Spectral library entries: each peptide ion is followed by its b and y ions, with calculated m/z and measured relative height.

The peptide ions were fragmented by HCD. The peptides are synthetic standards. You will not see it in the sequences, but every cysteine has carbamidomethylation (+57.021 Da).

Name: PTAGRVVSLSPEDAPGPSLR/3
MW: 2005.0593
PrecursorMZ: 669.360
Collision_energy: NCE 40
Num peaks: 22
175.119 73 y1
199.108 34 b2
270.145 11 b3
288.203 13 y2
313.685 15 y6²⁺
341.206 5 b7²⁺
384.722 12 b8²⁺
472.288 8 y4
483.267 6 b5
529.309 29 y5
626.362 100 y6
681.404 16 b7
697.399 48 y7
768.436 16 b8
812.426 19 y8
881.520 11 b9
904.487 6 y18²⁺
941.469 14 y9
968.552 21 b10
1038.521 24 y10
1125.553 7 y11
1309.675 7 b13

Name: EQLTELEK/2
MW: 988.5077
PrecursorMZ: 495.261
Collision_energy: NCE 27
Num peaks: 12
147.113 14 y1
258.108 16 b2
276.155 15 y2
310.169 1 y5²⁺
366.711 10 y6²⁺
371.193 2 b3
389.239 26 y3
430.740 2 y7²⁺
518.282 40 y4
619.330 100 y5
732.414 90 y6
860.472 1 y7

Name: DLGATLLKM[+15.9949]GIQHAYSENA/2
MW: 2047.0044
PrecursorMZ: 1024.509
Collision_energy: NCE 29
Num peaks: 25
204.098 8 y2
229.118 7 b2
286.140 19 b3
357.177 13 b4
420.173 9 y4
458.225 22 b5
571.309 31 b6
583.236 13 y5
654.273 8 y6
684.393 25 b7
697.877 10 b13²⁺
733.395 31 b14²⁺
791.332 20 y7
795.901 4 y14²⁺
814.927 22 b15²⁺
846.425 8 y15²⁺
910.454 10 y17²⁺
919.390 6 y8
922.964 22 b17²⁺
959.523 7 b9
1016.544 100 b10
1089.496 8 y10
1236.531 11 y11
1257.687 9 b12
1364.626 6 y12

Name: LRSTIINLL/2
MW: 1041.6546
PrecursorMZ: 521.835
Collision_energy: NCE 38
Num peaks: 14
132.102 11 y1
245.186 13 y2
270.192 3 b2
286.182 1 b5²⁺
357.224 1 b3
359.229 1 y3
399.745 1 b7²⁺
456.287 2 b8²⁺
458.272 12 b4
571.356 61 b5
684.440 37 b6
798.483 100 b7
911.567 5 b8
929.578 1 y8